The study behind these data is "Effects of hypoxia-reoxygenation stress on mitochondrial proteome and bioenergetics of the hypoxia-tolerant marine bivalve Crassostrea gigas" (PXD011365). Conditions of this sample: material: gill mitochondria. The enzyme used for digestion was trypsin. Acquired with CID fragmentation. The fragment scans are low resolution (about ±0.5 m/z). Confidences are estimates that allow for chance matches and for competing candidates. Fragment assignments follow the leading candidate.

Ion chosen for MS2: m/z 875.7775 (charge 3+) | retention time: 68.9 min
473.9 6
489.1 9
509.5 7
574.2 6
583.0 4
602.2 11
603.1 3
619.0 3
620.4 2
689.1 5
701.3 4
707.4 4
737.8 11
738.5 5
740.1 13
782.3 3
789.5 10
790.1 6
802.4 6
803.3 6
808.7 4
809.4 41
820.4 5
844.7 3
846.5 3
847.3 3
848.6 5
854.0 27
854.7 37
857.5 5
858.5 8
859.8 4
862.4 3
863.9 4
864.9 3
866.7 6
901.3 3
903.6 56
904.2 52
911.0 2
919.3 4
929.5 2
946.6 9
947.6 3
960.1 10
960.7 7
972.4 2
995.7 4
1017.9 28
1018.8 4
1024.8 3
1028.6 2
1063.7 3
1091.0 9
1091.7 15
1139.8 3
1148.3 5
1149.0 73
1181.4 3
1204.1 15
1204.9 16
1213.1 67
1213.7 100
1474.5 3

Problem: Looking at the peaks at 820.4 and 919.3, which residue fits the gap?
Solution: The match is valine (V): gap 98.9, residue mass 99.1.

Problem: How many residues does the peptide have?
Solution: Residues: 23.

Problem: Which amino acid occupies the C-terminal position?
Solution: Lysine, K.

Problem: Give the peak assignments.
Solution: y8 = 946.6; y13^2+ = 740.1; y14^2+ +V = 789.5; y15^2+ +E = 854.0; y16^2+ +V = 903.6; y17^2+ +I = 960.1; y20^2+ +DM[Oxidation]D = 1149.0; y21^2+ +E = 1213.1; y21^3+ = 809.4; b6 = 707.4; b7 +I = 820.4; b8 +V = 919.3; y8-17 = 929.5; y21-18^2+ = 1204.1; b7-18 = 802.4; y18^2+ or y9 = 1017.9; y19^2+ or b19^2+ = 1091.0; y8 isotope = 947.6

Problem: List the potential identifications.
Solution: SIEDM[Oxidation]DIVEVNEAFAPQYLAVKK
Confidence: secure, 99%

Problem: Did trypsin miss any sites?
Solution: Uncut after K22; total 1.

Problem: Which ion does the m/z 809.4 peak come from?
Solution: m/z 809.4 is assigned as y21^3+, that is, the last 21 residues (EDMDIVEVNEAFAPQYLAVKK), charge 3+.

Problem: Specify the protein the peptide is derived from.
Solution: 3-ketoacyl-CoA thiolase, mitochondrial (CGI_10002160, K1PF60), residues 318 to 340; it is shared, with other genes numbering 6.

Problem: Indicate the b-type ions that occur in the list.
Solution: b6, b7 and b8.